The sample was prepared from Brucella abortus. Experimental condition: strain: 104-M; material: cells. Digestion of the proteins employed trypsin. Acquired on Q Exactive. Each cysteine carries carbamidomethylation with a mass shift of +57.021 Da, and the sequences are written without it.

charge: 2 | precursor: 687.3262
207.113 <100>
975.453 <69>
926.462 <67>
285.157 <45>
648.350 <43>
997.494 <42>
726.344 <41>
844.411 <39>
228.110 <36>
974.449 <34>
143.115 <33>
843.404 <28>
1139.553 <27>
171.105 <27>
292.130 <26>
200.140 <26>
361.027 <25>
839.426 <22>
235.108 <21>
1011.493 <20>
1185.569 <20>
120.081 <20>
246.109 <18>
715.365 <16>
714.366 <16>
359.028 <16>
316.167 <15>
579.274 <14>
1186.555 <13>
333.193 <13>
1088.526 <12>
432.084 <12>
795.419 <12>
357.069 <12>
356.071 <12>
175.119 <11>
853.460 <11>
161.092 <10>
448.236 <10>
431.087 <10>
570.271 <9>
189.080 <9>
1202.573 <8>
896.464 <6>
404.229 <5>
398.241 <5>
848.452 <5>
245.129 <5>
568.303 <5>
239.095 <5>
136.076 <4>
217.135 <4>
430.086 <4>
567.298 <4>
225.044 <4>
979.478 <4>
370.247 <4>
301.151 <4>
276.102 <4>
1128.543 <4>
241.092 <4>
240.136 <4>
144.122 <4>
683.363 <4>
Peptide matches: {"TSGMASIFMAAMR": "confident, 99%"}
Cleavages seen: 9 of 12 | Protein: Tol-Pal system protein TolQ (tolQ, Q57BI0) | Location: 83-95 | Species: Brucella abortus | Measured neutral mass: 1372.638 Da
Annotation: 175.119 is y1 | 448.236 is y4 | 579.274 is y5 | 726.344 is y6 | 839.426 is y7 | 926.462 is y8 | 997.494 is y9 | 1128.543 is y10 | 1185.569 is y11 | 246.109 is b3 | 979.478 is y9-H2O | 161.092 is a2 | 276.102 is internal-SGM | 120.081 is imm(F)